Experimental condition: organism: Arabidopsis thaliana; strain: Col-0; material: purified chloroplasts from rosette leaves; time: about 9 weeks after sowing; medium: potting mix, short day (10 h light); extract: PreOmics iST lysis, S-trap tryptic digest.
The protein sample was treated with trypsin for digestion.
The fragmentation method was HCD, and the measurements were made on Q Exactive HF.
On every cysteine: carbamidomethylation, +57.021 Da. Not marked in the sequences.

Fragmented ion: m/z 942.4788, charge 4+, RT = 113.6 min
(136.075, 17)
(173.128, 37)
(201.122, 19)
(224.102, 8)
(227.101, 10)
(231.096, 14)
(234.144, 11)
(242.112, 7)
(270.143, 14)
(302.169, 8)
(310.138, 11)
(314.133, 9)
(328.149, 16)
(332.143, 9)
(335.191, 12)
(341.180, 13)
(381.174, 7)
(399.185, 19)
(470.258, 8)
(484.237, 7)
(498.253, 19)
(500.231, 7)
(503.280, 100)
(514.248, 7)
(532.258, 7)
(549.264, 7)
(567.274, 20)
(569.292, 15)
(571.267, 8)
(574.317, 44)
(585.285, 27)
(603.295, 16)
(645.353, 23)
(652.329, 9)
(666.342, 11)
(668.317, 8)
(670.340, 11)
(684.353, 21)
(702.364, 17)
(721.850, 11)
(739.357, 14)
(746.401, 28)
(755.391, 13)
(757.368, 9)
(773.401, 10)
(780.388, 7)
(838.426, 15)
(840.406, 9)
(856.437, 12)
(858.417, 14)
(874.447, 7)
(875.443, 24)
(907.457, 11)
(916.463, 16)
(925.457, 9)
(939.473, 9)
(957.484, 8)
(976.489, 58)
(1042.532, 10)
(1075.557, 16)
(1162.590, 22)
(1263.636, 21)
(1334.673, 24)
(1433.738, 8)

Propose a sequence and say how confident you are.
{"TVTETAVATSVTETSVATSVPETAVATSVTETAAPATSK": "99%"}

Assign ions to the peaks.
503.28 (y5), 976.49 (y10), 574.32 (y6), 173.13 (a2), 746.40 (y8), 585.29 (b6-18), 875.44 (y9), 1334.67 (y14), 645.35 (y7), 1162.59 (y12), 1263.64 (y13), 684.35 (b7-18), 201.12 (b2), 399.19 (internal-PETA), 498.25 (internal-PETAV), 702.36 (b7), 916.46 (y19(2+)), 1075.56 (y11), 328.15 (internal-PET), 603.30 (b6), 569.29 (internal-PETAVA), 858.42 (y9-17), 231.10 (internal-TE), 270.14 (internal-PAT), 755.39 (b8-18), 341.18 (internal-TAAP), 856.44 (b9-18), 335.19 (y3), 907.46 (y19-18(2+)), 234.14 (y2), 310.14 (internal-PET-18), 227.10 (internal-PE), 773.40 (b8), 1042.53 (b11-18), 314.13 (internal-TET-18), 332.14 (internal-TET), 1433.74 (y15), 957.48 (y20-17(2+)), 302.17 (b3), 874.45 (b9), 532.26 (b5), 514.25 (b5-18)

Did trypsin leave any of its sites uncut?
Zero.

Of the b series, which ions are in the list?
b2, b3, b5, b6, b7, b8 and b9.

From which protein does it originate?
Protein TIC 62, chloroplastic (TIC62, Q8H0U5, Arabidopsis thaliana), residues 491 to 529 (other genes whose proteins hold it: 4).